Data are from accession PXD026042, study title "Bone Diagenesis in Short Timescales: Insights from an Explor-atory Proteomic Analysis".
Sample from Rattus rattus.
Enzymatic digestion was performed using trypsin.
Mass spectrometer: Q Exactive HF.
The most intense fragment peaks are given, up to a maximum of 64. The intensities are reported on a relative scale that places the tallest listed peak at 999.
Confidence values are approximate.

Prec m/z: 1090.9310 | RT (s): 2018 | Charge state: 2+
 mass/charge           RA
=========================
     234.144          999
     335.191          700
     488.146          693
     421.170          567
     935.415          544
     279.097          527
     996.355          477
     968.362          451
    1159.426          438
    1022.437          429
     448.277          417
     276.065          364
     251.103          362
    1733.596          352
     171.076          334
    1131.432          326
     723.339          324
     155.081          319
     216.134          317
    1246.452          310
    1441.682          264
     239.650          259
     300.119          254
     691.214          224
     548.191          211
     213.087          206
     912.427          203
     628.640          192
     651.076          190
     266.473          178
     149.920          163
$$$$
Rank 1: AAYDYC[+57.0215]DHYSPDC[+57.0215]DLTSK
How sure: very likely
PTMs: carbamidomethylation on C6 and carbamidomethylation on C13 | Molecular formula: C92H129N23O35S2 | Explained intensity: 75% | Bond coverage: 8 of 17 | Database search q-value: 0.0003 | Protein: Collagen alpha-1(XI) chain (Col11a1, P20909) | Protein positions: 230-247
Fragment ions: {"213.087": "internal PD", "216.134": "y2-H2O+", "234.144": "y2+", "251.103": "internal YS", "276.065": "internal C[+57.0215]D", "279.097": "internal YD", "300.119": "internal SPD", "335.191": "y3+", "421.170": "b4+", "448.277": "y4+", "488.146": "internal PDC[+57.0215]D", "723.339": "y6+", "935.415": "y8+", "968.362": "a8+", "996.355": "b8+", "1022.437": "y9+", "1159.426": "b9+", "1246.452": "b10+", "1733.596": "b14+"}